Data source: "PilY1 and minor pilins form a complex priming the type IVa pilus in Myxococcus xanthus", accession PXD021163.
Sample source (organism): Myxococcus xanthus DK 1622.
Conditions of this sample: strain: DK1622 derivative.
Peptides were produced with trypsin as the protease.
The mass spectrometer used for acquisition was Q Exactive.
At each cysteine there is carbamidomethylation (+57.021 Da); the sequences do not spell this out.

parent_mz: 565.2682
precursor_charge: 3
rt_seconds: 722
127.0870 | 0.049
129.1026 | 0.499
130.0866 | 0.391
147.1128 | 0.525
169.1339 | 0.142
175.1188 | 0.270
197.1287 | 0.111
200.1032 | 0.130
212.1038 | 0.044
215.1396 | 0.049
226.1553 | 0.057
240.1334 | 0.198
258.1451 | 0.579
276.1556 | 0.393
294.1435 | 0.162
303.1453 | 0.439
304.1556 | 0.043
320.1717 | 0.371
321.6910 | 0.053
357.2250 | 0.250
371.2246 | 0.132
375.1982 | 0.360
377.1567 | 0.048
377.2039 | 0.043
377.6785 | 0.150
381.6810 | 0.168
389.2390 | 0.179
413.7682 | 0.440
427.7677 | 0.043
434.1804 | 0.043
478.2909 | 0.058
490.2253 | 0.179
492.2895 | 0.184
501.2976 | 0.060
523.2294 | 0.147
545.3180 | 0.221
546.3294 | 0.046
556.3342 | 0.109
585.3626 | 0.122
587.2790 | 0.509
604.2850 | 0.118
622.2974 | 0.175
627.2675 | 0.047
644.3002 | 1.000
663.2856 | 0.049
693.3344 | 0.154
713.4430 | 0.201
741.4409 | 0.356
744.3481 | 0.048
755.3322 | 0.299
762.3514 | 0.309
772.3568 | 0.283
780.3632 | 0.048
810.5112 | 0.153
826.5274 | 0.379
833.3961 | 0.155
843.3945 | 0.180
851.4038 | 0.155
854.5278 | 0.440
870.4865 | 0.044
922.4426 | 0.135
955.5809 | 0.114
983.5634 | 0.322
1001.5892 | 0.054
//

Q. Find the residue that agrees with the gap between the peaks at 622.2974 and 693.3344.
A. The spacing comes out at 71.0370. That corresponds to alanine (A), residue mass 71.0371.

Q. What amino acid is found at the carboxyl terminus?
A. Arginine, written R.

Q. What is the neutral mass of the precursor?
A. The m/z less the proton mass (1.00728), all multiplied by 3, is 1692.783 Da.

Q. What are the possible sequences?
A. EQHGAVASAAQGPDAER
Confidence: 0.99

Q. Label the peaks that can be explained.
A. y_1 at 175.1188 | int VAS-18 at 240.1334 | int VAS at 258.1451 | y_5(2+) at 294.1435 | y_3 at 375.1982 | b_3-18 at 377.1567 | y_7-18(2+) at 377.6785 | b_8-18(2+) at 381.6810 | b_4-18 at 434.1804 | y_4 at 490.2253 | b_5 at 523.2294 | y_5 at 587.2790 | b_6-18 at 604.2850 | b_6 at 622.2974 | y_6-17 at 627.2675 | y_6 at 644.3002 | b_7 at 693.3344 | y_7-17 at 755.3322 | b_8-18 at 762.3514 | y_7 at 772.3568 | b_8 at 780.3632 | b_9-18 at 833.3961 | y_8 at 843.3945 | b_9 at 851.4038 | b_10 at 922.4426

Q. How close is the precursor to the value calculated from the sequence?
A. Calculated m/z: 565.2678; error: +0.7 ppm.

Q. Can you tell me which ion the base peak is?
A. At m/z 644.3002 the ion is y_6, which denotes the last 6 residues (GPDAER), charge 1+.

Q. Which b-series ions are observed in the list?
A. b5, b6, b7, b8, b9 and b10.

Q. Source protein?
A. General secretion pathway protein L (MXAN_2504, Q1D9F0), residues 237 to 253.